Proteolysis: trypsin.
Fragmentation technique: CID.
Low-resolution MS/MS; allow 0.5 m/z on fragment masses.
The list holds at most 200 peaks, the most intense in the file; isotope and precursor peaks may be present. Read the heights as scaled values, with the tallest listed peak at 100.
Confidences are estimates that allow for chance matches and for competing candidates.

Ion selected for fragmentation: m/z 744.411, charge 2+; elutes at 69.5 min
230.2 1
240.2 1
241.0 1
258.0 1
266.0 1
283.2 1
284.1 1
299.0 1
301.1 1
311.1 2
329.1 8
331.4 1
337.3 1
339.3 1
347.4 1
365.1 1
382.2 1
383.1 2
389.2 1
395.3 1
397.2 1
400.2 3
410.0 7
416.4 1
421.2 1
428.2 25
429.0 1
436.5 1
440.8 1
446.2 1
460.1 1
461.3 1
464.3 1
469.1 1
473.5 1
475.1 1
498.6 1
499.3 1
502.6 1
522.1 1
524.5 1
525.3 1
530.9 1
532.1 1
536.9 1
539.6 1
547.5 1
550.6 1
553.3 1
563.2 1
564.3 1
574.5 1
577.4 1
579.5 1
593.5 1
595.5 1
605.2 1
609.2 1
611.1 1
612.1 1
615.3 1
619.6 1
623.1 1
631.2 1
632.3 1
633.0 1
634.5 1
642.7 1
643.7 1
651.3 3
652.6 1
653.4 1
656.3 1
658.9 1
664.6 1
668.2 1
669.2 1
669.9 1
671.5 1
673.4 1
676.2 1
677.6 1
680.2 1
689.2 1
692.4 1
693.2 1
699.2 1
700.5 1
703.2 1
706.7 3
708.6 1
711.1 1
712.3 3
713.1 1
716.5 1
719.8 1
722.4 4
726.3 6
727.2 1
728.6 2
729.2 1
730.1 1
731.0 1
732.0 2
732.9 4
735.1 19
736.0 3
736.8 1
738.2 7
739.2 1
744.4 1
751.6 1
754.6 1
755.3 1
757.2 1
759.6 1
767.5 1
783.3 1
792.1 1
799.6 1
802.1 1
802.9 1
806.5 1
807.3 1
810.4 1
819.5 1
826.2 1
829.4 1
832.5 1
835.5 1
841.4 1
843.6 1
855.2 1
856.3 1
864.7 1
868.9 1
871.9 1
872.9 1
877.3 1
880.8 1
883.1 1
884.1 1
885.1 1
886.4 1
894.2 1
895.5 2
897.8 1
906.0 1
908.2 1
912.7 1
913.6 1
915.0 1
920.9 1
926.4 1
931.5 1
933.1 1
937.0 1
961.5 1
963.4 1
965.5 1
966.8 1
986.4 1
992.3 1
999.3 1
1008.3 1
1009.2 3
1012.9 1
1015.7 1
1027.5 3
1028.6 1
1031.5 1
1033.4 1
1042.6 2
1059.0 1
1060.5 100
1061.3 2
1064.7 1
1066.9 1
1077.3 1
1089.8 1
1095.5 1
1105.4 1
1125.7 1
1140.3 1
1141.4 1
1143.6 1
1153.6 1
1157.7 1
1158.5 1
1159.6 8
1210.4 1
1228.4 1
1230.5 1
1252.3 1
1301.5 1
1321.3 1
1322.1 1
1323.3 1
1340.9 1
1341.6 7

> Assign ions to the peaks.
329.1 is b4 | 400.2 is a5 | 410.0 is b5-H2O | 428.2 is b5 | 651.3 is y12++ | 735.1 is prec-H2O++ | 1060.5 is y9 | 1159.6 is y10 | 1341.6 is b13

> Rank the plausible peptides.
VSAAVPQEIFDAIK (firm, 99%)

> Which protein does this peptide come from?
Polyribonucleotide nucleotidyltransferase (pnp, A0A1M6CEG3, Butyrivibrio fibrisolvens), residues 232 to 245.